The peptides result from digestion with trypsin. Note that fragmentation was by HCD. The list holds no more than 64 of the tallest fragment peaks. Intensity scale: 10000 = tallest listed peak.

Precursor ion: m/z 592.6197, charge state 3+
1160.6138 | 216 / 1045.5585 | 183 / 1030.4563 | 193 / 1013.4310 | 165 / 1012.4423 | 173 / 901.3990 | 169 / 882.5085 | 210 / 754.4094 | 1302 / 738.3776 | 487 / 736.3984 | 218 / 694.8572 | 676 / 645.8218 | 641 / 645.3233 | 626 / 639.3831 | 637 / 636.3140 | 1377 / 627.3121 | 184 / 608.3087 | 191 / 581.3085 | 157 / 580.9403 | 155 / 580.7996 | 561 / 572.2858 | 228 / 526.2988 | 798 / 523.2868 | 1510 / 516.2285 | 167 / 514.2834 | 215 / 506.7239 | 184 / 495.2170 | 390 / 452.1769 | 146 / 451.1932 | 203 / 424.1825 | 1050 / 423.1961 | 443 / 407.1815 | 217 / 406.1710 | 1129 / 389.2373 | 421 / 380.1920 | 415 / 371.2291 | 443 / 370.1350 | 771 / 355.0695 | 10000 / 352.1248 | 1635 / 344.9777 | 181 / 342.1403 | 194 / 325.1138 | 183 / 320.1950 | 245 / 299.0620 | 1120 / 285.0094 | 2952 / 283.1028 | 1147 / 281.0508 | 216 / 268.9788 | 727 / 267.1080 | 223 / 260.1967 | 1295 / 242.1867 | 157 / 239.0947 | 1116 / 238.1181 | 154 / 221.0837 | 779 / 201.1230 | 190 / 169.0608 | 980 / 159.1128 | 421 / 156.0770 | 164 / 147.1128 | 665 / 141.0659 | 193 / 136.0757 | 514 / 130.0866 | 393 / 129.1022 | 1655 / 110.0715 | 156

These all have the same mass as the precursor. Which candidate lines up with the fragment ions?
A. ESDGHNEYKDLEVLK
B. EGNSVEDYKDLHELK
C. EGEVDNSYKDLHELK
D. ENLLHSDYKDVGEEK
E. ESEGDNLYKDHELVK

B

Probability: 0.99
Annotated peaks: 110.07 -> immonium H, 129.10 -> y1-H2O, 130.09 -> y1-NH3, 136.08 -> immonium Y, 147.11 -> y1, 169.06 -> b2-H2O, 242.19 -> y2-H2O, 260.20 -> y2, 283.10 -> b3-H2O, 320.20 -> y5^2, 370.14 -> b4-H2O, 371.23 -> y3-H2O, 380.19 -> internal LHE, 389.24 -> y3, 495.22 -> internal DLHE, 514.28 -> y8-H2O^2, 523.29 -> y8^2, 526.30 -> y4, 572.29 -> y9-NH3^2, 580.80 -> y9^2, 636.31 -> y10-H2O^2, 639.38 -> y5, 645.32 -> y10^2, 645.82 -> y10^2 isotope, 694.86 -> y11^2, 736.40 -> y6-H2O, 738.38 -> y12^2, 754.41 -> y6, 882.51 -> y7, 1045.56 -> y8